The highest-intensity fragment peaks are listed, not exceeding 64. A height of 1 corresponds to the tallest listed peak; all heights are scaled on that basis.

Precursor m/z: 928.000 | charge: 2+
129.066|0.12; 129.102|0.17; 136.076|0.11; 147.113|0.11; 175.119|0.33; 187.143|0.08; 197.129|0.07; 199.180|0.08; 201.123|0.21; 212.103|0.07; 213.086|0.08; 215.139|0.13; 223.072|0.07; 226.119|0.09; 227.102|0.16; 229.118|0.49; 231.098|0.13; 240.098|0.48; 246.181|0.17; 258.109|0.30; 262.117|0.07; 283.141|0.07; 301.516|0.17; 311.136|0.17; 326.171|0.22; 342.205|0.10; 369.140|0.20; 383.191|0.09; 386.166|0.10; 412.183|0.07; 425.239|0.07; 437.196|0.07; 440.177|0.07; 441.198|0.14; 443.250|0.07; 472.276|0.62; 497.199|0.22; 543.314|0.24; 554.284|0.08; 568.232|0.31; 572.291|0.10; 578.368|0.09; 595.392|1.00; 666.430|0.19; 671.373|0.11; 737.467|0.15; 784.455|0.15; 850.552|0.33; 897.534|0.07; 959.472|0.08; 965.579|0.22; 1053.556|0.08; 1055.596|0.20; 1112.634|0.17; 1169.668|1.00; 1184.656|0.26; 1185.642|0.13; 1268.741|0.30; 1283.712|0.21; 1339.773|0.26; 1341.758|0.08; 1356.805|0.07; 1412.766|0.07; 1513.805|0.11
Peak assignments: y1-H2O 129.102, y1 147.113, a2 201.123, b2 229.118, y2 246.181, PEV internal 326.171, b3 342.205, b4-H2O 425.239, b4 443.250, y4 472.276, y5 543.314, b5-H2O 554.284, b5 572.291, y7 784.455, y8 897.534, b10-H2O 1053.556, y10 1055.596, b11 1184.656, y12 1283.712, y13 1412.766, y14 1513.805
Candidates: {"VELTEVESALLQAPEVK": "strong, 90%"}
Molecular formula: C82H139N19O29; Theoretical neutral mass: 1853.9986 Da; Matched intensity: 32%; Backbone bonds with an ion: 12 of 16; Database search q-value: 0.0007; Neutral mass: 1853.985 Da

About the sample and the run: The sample under study is from Streptomyces peucetius subsp. caesius. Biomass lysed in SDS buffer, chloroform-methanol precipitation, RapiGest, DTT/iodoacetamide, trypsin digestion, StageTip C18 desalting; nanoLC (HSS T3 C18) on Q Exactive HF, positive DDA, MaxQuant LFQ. Proteolysis: trypsin. Instrument and fragmentation method: Q Exactive HF, HCD.